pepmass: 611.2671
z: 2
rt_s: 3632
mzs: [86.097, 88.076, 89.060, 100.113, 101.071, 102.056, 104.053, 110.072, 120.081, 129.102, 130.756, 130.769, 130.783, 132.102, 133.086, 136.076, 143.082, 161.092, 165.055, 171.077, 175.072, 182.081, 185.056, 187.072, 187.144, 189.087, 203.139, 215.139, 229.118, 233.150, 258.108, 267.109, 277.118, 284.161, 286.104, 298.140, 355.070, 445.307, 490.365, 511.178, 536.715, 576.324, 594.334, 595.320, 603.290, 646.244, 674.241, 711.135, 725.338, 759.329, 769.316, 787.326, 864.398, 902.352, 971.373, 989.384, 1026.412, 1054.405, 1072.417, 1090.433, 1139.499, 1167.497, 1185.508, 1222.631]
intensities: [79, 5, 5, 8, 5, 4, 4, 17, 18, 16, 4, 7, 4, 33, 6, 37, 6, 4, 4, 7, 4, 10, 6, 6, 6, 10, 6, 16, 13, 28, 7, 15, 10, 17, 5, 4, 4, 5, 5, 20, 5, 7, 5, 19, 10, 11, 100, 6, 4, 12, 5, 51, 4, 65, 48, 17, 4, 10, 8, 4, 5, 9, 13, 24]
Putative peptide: HEEDYLDSTL
Probability correct: 99%
Modified residues: none | Elemental formula: C52H76N12O22 | Precursor error: -0.1 ppm | Intensity explained: 66% | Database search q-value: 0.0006 | Taxon: Homo sapiens | Observed mass: 1220.520 Da
Fragment ions: 86.10 (imm. L/I), 102.06 (imm. E), 110.07 (imm. H), 132.10 (y1), 136.08 (imm. Y), 161.09 (internal ST-28), 171.08 (internal ST-18), 189.09 (internal ST), 215.14 (y2-18), 229.12 (internal LD), 233.15 (y2), 267.11 (b2), 511.18 (b4), 536.72 (b9-18^2+), 646.24 (a5), 674.24 (b5), 759.33 (a6), 769.32 (b6-18), 787.33 (b6), 902.35 (b7), 971.37 (b8-18), 989.38 (b8), 1072.42 (b9-18), 1090.43 (b9)

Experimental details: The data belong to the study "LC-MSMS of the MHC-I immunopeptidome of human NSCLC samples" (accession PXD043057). The sample comes from Homo sapiens. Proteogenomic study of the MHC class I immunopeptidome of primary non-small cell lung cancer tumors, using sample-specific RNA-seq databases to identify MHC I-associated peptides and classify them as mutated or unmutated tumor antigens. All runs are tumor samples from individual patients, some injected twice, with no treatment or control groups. Recorded for this sample: material: lung tumor tissue; clinical group: non-small cell lung carcinoma; extract: MHC class I immunoprecipitation (W6/32), eluted peptides. Which protease was used? None; the peptides were measured undigested. Spectra from orbitrap.